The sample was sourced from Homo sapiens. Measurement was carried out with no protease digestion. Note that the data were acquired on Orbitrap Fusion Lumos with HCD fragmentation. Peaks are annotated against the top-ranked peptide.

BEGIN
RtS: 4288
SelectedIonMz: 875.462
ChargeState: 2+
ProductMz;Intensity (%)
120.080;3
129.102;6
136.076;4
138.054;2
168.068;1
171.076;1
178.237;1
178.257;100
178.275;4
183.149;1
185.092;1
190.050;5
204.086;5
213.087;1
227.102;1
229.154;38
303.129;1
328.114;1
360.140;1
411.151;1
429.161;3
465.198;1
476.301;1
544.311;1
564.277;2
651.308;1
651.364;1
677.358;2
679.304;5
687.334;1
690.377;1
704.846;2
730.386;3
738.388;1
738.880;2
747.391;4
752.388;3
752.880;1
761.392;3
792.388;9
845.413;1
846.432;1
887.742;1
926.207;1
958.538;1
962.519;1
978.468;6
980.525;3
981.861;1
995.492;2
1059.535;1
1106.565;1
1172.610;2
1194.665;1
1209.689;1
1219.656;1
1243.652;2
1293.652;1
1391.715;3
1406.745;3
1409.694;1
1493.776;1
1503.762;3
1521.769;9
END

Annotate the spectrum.
y2 229.15; y8 958.54; b2 213.09; b3 328.11; b4 429.16; b6 679.30; b7 792.39; b8 978.47; b9 1106.57; b12++ 704.85; b13 1521.77; b13++ 761.39; b4-H2O 411.15; b13-H2O 1503.76; b13-H2O++ 752.39; b13-NH3++ 752.88; a2 185.09; a6 651.31; a13 1493.78; TNS internal 303.13; PDTLH internal 564.28; PDTLHI internal 677.36

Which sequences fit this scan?
DPDTLHIWKTNSLPL
Match confidence: very strong, 99%

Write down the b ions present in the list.
b2, b3, b4, b6, b7, b8, b9, b12 and b13.

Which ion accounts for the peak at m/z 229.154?
Ion: y2. m/z: 229.154. Corresponds to the last 2 residues (PL), charge 1+.

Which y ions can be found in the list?
y2 and y8.

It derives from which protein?
Plexin-D1 (PLXND1, Q9Y4D7), residues 1755 to 1769.